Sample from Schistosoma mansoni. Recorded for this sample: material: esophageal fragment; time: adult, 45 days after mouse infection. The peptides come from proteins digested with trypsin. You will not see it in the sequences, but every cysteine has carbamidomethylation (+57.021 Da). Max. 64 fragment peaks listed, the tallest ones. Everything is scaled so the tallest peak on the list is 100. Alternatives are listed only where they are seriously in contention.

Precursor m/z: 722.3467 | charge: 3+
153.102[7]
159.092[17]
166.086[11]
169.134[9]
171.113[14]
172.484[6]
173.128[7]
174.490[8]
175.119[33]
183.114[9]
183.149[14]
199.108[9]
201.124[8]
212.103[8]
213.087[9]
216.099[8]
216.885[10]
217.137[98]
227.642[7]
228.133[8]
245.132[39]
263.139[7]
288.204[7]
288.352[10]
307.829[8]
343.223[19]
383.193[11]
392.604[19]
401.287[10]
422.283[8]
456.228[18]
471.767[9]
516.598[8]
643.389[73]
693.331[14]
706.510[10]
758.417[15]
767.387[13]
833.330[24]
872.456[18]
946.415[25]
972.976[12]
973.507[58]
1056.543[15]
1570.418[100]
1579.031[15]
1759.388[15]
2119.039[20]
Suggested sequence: MLMDPMGGIVM(+15.99)TNDGNAILR
Match confidence: 99%
Modified residues: oxidation on M11 | Monoisotopic mass: 2164.0149 Da | Error: +1.6 ppm | Matched intensity: 52% | From protein: T-complex protein 1 subunit gamma (A0A3Q0KEY1) | Protein's organism: Schistosoma mansoni | Neutral mass: 2164.018 Da
Assigned peaks: int GI at 171.113; y1 at 175.119; int DP at 213.087; int TN at 216.099; a2 at 217.137; int GGI at 228.133; b2 at 245.132; y2 at 288.204; y3 at 401.287; int PMGGI at 456.228; y6 at 643.389; y7 at 758.417; b8 at 833.330; y8 at 872.456; b9 at 946.415; y9 at 973.507; y10-CH4SO at 1056.543